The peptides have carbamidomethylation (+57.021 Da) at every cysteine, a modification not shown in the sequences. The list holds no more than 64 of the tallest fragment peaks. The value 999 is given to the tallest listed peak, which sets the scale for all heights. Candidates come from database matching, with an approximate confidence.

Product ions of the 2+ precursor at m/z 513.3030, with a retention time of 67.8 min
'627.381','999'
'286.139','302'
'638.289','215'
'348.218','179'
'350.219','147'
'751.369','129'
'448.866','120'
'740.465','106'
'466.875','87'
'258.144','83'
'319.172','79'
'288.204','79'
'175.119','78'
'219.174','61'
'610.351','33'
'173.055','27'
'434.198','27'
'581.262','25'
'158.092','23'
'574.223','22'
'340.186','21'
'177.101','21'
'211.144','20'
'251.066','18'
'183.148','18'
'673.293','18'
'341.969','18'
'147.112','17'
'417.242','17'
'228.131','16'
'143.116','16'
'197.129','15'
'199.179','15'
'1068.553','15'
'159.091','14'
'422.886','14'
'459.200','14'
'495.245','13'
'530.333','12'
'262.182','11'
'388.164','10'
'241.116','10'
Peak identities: 627.381 y5, 286.139 b3, 740.465 y6, 258.144 a3, 288.204 y2, 175.119 y1, 610.351 y5-NH3, 173.055 b2, 158.092 y1-NH3, 340.186 int PLE, 211.144 int IP, 183.148 int IP-CO, 417.242 y3, 530.333 y4
Hits:
* DGLIPLEIR: very strong, 99%
Theoretical neutral mass: 1024.5917 Da
Cleavages seen: 7 of 8
Source protein: Methanethiol oxidase (SELENBP1, Q13228)
Organism: Homo sapiens
Stretches of unproven order: D1-G2

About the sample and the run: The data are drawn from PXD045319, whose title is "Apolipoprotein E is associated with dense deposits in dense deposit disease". The analysed material came from Homo sapiens. Sample conditions: material: laser-microdissected glomeruli (FFPE kidney biopsy); clinical group: C3 glomerulonephritis. Proteins were digested with trypsin.